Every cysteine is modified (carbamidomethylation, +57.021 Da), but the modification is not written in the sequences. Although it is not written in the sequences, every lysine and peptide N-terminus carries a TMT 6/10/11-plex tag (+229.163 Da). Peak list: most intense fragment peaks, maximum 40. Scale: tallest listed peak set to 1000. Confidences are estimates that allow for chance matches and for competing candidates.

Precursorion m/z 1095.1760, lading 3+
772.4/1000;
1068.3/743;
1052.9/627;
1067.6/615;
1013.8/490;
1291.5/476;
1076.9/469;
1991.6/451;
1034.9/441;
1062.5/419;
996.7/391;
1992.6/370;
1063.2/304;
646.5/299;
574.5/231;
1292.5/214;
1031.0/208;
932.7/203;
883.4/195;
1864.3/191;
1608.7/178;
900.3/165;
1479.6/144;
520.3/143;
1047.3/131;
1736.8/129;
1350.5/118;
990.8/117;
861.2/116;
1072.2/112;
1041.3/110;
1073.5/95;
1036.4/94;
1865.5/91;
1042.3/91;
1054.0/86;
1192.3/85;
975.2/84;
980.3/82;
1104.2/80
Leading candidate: GSGTEEANEDMEEQQQPMYQPTPTK (confidence 0.99)
Explained intensity: 41% | Protein: Large neutral amino acids transporter small subunit 2 (SLC7A8, Q9UHI5) | Protein positions: 501-525 | Organism: Homo sapiens
Peak annotations: y3 574.5; y9^2 646.5; y5 772.4; b7 861.2; y6-NH3 883.4; y6 900.3; b15^2 932.7; b8 975.2; b16^2 996.7; b17-H2O^2 1036.4; y7 1063.2; b9 1104.2; b19^2 1192.3; y9 1291.5; y9 M+1 1292.5; b11 1350.5; b12 1479.6; b13 1608.7

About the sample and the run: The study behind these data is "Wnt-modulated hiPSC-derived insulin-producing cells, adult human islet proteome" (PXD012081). The material is from Homo sapiens. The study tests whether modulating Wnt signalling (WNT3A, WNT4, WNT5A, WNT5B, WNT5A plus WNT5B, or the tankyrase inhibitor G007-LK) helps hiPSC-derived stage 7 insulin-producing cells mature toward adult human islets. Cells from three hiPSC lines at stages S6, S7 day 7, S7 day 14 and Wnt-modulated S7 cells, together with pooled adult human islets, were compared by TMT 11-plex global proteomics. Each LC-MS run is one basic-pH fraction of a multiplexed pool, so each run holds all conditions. Sample conditions: run type: fraction series; material: hiPSC-derived pancreatic endocrine cells and adult pancreatic islets (mixed in TMT pool); extract: basic pH reversed-phase peptide fraction. For digestion, trypsin was used. Instrument: Orbitrap Fusion; fragmentation: CID. Fragments were measured at unit resolution, so match them within 0.5 m/z.